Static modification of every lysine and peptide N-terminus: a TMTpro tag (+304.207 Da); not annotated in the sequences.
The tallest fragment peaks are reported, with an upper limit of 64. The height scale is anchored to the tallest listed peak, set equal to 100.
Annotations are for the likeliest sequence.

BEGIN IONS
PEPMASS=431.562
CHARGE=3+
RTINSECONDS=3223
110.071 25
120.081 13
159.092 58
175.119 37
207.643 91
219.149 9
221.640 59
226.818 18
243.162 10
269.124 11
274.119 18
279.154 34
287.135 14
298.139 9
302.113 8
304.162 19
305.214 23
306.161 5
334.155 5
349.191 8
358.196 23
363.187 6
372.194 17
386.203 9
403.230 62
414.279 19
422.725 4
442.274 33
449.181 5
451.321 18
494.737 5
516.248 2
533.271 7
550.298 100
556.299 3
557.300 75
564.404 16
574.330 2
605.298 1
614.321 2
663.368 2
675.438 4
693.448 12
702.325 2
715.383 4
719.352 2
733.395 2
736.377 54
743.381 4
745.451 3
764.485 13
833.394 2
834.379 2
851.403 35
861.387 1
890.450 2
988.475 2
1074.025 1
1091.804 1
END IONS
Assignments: y1 175.119, y2 304.162, y3 403.230, y4 550.298, y5 736.377, y6 851.403, b1 442.274, b1++ 221.640, b2 557.300, b2++ 279.154, b3 743.381, b3++ 372.194, b4 890.450, y2-NH3 287.135, y3-NH3 386.203, y4-NH3 533.271, y5-NH3 719.352, y6-H2O 833.394, y6-NH3 834.379, b3-H2O++ 363.187, a1 414.279, a3 715.383, internal-DW-CO 274.119, internal-DW 302.113, internal-WF-CO 306.161, internal-WF 334.155, internal-DWF 449.181, H immonium 110.071, F immonium 120.081, W immonium 159.092, whole tag 305.214
Peptide: HDWFVER
Certainty: confident, 99%
Modifications: only the fixed ones
Formula: C54[13C]7H86N14[15N]2O15
Bonds covered: 6 of 6
Measured neutral mass: 1291.664 Da
Order not fixed by the main ion series: none

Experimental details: enzyme=trypsin. The measurements were made on Orbitrap Fusion Lumos.